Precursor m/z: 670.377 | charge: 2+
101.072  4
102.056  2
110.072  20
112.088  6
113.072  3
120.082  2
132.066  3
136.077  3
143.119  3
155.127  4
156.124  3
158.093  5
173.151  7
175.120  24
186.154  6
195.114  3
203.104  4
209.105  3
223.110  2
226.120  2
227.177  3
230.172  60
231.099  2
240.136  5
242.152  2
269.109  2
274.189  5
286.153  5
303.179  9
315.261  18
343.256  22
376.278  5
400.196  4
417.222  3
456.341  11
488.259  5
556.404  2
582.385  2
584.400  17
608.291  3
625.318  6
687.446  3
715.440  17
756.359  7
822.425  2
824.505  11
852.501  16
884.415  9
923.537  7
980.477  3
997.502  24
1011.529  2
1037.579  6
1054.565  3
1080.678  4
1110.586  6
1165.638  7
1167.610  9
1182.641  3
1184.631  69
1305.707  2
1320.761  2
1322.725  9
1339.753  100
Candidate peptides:
  (+229.16)-ILQMHANQR | 99%
Modifications: a TMT 6/10/11-plex tag on the N-terminus; Explained intensity: 71%; Cleavages seen: 8 of 8; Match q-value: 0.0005; Taxon: Cupriavidus necator; Neutral mass: 1338.739 Da
Explained peaks:
101.072  4 (imm Q)
102.056  2 (none)
110.072  20 (imm H)
112.088  6 (imm R-NH3)
113.072  3 (none)
120.082  2 (none)
132.066  3 (none)
136.077  3 (none)
143.119  3 (none)
155.127  4 (none)
156.124  3 (none)
158.093  5 (y1-NH3)
173.151  7 (none)
175.120  24 (y1)
186.154  6 (none)
195.114  3 (none)
203.104  4 (none)
209.105  3 (HA internal)
223.110  2 (none)
226.120  2 (none)
227.177  3 (none)
230.172  60 (cleaved tag)
231.099  2 (none)
240.136  5 (none)
242.152  2 (LQ internal)
269.109  2 (MH internal)
274.189  5 (none)
286.153  5 (y2-NH3)
303.179  9 (y2)
315.261  18 (a1)
343.256  22 (b1)
376.278  5 (none)
400.196  4 (y3-NH3)
417.222  3 (y3)
456.341  11 (b2)
488.259  5 (y4)
556.404  2 (a3)
582.385  2 (none)
584.400  17 (b3)
608.291  3 (y5-NH3)
625.318  6 (y5)
687.446  3 (a4)
715.440  17 (b4)
756.359  7 (y6)
822.425  2 (none)
824.505  11 (a5)
852.501  16 (b5)
884.415  9 (y7)
923.537  7 (b6)
980.477  3 (y8-NH3)
997.502  24 (y8)
1011.529  2 (none)
1037.579  6 (b7)
1054.565  3 (none)
1080.678  4 (none)
1110.586  6 (none)
1165.638  7 (b8)
1167.610  9 (none)
1182.641  3 (none)
1184.631  69 (none)
1305.707  2 (none)
1320.761  2 (none)
1322.725  9 (none)
1339.753  100 (precursor)

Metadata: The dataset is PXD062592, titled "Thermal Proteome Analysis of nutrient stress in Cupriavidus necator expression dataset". Species: Cupriavidus necator H16. Sample conditions: strain: H16; material: cells. Enzyme: trypsin. The experiment used Q Exactive as its mass spectrometer. Multiply charged fragments may be listed at their singly charged m/z, since the data were charge-deconvoluted.